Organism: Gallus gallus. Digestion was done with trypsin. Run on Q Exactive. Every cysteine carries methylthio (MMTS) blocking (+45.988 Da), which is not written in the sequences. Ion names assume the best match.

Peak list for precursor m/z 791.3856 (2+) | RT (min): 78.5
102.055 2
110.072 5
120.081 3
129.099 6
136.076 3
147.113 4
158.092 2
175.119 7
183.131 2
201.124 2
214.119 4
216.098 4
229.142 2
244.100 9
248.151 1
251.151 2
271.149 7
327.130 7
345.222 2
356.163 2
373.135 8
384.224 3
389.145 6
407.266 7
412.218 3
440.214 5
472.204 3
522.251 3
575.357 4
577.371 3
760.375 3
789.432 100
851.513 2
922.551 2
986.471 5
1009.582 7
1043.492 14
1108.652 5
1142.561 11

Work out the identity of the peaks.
{"y1": 175.119, "y3": 345.222, "y6": 760.375, "y8": 986.471, "y9": 1043.492, "y9²⁺": 522.251, "y10": 1142.561, "b3": 327.130, "b4": 440.214, "y1-NH3": 158.092, "a4": 412.218, "NIVG internal": 384.224, "E immonium": 102.055, "H immonium": 110.072, "Y immonium": 136.076}

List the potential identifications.
DPNIVGPEHYDVAR
Chance of being right: 99%

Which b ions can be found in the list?
b3 and b4.

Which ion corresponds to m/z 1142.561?
The peak at m/z 1142.561 comes from y10, that is, the last 10 residues (VGPEHYDVAR), charge 1+.